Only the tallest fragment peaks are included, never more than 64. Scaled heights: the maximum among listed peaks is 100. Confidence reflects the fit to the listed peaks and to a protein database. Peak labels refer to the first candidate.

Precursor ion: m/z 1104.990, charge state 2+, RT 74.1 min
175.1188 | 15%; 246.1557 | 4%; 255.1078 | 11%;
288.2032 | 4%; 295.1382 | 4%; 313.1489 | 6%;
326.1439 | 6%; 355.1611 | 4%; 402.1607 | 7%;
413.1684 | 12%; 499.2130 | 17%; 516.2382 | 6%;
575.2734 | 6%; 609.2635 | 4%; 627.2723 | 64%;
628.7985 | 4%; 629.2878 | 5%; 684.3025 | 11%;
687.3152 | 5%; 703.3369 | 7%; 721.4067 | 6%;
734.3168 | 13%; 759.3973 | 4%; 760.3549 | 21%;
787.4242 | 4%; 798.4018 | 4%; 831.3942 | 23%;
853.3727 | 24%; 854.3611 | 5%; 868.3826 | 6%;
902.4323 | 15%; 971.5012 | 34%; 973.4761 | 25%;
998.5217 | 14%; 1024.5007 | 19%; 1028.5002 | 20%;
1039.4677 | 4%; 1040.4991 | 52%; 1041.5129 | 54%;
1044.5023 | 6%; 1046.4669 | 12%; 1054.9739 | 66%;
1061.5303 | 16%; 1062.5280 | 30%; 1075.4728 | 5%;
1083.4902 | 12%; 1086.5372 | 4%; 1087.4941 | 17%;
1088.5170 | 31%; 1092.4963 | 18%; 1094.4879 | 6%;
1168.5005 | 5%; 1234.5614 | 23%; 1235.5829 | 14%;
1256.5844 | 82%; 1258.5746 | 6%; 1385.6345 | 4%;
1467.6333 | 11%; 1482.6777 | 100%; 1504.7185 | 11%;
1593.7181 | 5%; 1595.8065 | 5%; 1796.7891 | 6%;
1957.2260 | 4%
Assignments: 1482.6777 -> y16, 1256.5844 -> y14, 1054.9739 -> y23²⁺, 973.4761 -> y11, 831.3942 -> y9, 760.3549 -> y8, 499.2130 -> PGASGE internal, 175.1188 -> y1, 902.4323 -> y10, 413.1684 -> EPGE internal, 1046.4669 -> y23-NH3²⁺, 255.1078 -> b3, 684.3025 -> y15-H2O²⁺, 703.3369 -> y7, 402.1607 -> SGEQ internal, 575.2734 -> y5, 313.1489 -> PGAS internal, 1796.7891 -> y19, 326.1439 -> b4, 1593.7181 -> y17-NH3, 629.2878 -> y6-NH3, 246.1557 -> y2, 628.7985 -> y14²⁺, 355.1611 -> EQP internal, 1385.6345 -> y15
Best hit: [Carbamyl]-GPGASGEQPEPGEAAAGGAAEEAR 99%
Modified residues: carbamylation on the N-terminus | Elemental formula: C88H137N29O38 | Monoisotopic mass: 2207.9679 Da | Intensity explained: 45% | Bond coverage: 15 of 23 | Species: Homo sapiens | Residues the ladder does not order: P2-G3, G6-Q8, P11-E13, G18-A19, A20-E22

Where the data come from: Organism: Homo sapiens. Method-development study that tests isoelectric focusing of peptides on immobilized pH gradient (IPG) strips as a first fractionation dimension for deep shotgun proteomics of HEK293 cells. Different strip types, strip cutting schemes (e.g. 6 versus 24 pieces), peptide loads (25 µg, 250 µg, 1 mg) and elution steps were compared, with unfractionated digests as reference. Conditions of this sample: run type: fraction series; strain: HEK293; material: cells; dose: 250 µg peptide; fraction: 01. The protease used was trypsin. Method used for fragmentation: HCD.